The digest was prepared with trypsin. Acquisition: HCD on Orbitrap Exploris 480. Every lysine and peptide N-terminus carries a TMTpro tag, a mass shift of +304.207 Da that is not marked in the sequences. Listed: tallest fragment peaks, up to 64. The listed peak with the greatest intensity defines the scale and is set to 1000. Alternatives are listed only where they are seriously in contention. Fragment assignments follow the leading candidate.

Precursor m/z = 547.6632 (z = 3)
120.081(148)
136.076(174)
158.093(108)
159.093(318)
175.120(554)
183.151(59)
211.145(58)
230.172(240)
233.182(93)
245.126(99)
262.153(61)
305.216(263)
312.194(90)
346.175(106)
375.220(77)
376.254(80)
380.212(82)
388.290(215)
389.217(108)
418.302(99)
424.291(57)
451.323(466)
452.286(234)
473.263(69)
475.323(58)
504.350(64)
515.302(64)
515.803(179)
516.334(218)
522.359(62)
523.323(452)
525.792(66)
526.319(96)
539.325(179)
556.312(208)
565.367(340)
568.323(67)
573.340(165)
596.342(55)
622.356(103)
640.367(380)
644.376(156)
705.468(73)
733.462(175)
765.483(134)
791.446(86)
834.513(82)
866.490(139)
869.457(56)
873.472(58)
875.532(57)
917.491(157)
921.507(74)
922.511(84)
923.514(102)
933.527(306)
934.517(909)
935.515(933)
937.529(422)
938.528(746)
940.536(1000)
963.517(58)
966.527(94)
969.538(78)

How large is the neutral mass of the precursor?
It is 1639.968 Da, since (m/z − 1.00728) × 3 gives that value.

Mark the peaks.
y1 +K = 451.323, y2 +N = 565.367, y4 +SI = 765.483, b3 +SFT = 640.367, b4 2+ +H = 389.217, b3-H2O = 622.356, b4-H2O 2+ = 380.212, b6-H2O 2+ = 473.263, immonium F = 120.081, tag ion = 305.216

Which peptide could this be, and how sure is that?
SFTHVSINK [very strong, 98%]

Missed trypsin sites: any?
The peptide contains none.

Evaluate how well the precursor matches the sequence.
m/z (calc) = 547.6587; error = +8.2 ppm.